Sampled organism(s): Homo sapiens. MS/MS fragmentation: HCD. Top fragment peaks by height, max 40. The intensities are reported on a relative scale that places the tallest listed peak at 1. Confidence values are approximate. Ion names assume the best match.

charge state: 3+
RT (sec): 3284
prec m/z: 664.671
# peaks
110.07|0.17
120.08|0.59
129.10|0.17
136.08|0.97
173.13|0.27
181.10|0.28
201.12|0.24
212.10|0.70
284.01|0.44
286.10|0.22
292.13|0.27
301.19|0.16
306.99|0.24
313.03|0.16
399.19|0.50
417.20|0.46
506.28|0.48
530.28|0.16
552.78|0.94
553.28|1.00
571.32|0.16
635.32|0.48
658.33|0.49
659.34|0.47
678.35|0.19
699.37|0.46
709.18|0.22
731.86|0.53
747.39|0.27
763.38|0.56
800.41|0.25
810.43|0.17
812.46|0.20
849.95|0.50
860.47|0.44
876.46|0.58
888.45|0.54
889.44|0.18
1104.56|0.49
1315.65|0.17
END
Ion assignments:
m/z 506.28: y(4)
m/z 635.32: y(5)
m/z 763.38: y(6)
m/z 876.46: y(7)
m/z 1104.56: y(9)
m/z 552.78: y(9)^2+
m/z 1315.65: y(11)
m/z 658.33: y(11)^2+
m/z 731.86: y(12)^2+
m/z 201.12: b(2)
m/z 417.20: b(4)
m/z 530.28: b(5)
m/z 888.45: b(8)
m/z 812.46: y(7)-CH4SO
m/z 399.19: b(4)-H2O
m/z 659.34: b(6)-H2O
m/z 173.13: a(2)
m/z 212.10: int(PN)
m/z 553.28: int(PNPML)
m/z 120.08: immonium F
Proposed sequence: ISDTIFPNPMLQEAIRM[+15.9949]
Confidence: 99%
Molecular formula: C87H142N22O27S2
Calculated monoisotopic mass: 1990.9856 Da
Protein: Baculoviral IAP repeat-containing protein 8 (BIRC8, Q96P09)
Location: 105-121
Protein's organism: Homo sapiens
Stretches of unproven order: I1-S2, D3-T4, P7-N8, P9-M10, A14-M17